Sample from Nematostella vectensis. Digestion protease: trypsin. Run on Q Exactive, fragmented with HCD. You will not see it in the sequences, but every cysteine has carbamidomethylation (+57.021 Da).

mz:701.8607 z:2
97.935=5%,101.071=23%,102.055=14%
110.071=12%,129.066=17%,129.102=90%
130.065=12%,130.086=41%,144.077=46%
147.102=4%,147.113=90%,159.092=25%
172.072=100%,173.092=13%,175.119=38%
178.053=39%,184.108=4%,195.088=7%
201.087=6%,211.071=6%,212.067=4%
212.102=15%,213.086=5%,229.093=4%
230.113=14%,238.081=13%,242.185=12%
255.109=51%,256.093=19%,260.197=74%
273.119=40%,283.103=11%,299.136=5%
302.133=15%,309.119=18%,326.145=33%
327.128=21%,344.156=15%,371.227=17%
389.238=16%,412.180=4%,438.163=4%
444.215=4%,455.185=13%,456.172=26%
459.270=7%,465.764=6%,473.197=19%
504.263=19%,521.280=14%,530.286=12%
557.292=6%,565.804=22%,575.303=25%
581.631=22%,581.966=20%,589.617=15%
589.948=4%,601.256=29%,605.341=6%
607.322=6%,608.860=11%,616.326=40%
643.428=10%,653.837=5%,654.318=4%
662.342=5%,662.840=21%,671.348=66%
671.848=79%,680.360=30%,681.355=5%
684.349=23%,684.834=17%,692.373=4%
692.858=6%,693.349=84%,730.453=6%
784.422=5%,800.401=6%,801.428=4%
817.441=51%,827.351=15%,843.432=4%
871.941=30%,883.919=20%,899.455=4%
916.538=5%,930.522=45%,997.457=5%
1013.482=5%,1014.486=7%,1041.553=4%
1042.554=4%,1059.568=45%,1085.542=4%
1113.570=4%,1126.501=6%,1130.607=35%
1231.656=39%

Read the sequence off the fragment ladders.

The neutral mass is 1401.707 Da for the 2+ precursor at m/z 701.8607.

y series, read from the C-terminus, beginning at water plus a proton (19.018):
y1 147.113: +128.095 = K
y2 260.197: +113.084 = L/I
y3 389.238: +129.041 = E
y4 504.263: +115.025 = D
y5 575.303: +71.040 = A
y7 817.441: +242.138 = perhaps E + L/I, or K + N (order unknown)
y8 930.522: +113.081 = L/I
y9 1059.568: +129.046 = E
y10 1130.607: +71.039 = A
y11 1231.656: +101.049 = T
Delta (MH+ - last y): 171.06 = perhaps G + N (order unknown)

Here is the b series, read from the N-terminus and starting from a proton (1.007):
b? 172.072: +171.065 = perhaps G + N (order unknown)
b? 273.119: +101.047 = T
b? 344.156: +71.037 = A
b? 473.197: +129.041 = E
b? 899.455: +426.258 = a gap (residues unknown)
b? 1014.486: +115.031 = D
MH+ minus water minus the last b ion: 370.22 = a gap (residues unknown)

The steps fix <171.065>TAEL<242.138>ADELK, where a mass stands for residues that they leave open. Mass does not tell L from I, so L stands for either.

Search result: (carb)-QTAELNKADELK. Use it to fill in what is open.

171.065: (carb)-Q, 171.064 by calculation
242.138: NK, 242.138 by calculation
The peptide's calculated mass is 1401.710 Da.

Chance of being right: 85%
Peak identities:
* 101.071 = Imm-Q
* 102.055 = Imm-E
* 129.102 = y_1-18
* 130.086 = y_1-17
* 144.077 = a_1
* 147.113 = y_1
* 172.072 = b_1
* 173.092 = internal TA
* 201.087 = internal AE
* 242.185 = y_2-18
* 255.109 = b_2-18
* 256.093 = b_2-17
* 260.197 = y_2
* 273.119 = b_2
* 302.133 = internal TAE
* 326.145 = b_3-18
* 327.128 = b_3-17
* 344.156 = b_3
* 371.227 = y_3-18
* 389.238 = y_3
* 455.185 = b_4-18
* 456.172 = b_4-17
* 465.764 = y_8^2
* 473.197 = b_4
* 504.263 = y_4
* 521.280 = y_9-18^2
* 530.286 = y_9^2
* 557.292 = y_5-18
* 565.804 = y_10^2
* 575.303 = y_5
* 607.322 = y_11-18^2
* 616.326 = y_11^2
* 692.858 = p-18^2
* 693.349 = p-17^2
* 817.441 = y_7
* 899.455 = b_8
* 930.522 = y_8
* 997.457 = b_9-17
* 1014.486 = b_9
* 1041.553 = y_9-18
* 1042.554 = y_9-17
* 1059.568 = y_9
* 1113.570 = y_10-17
* 1126.501 = b_10-17
* 1130.607 = y_10
* 1231.656 = y_11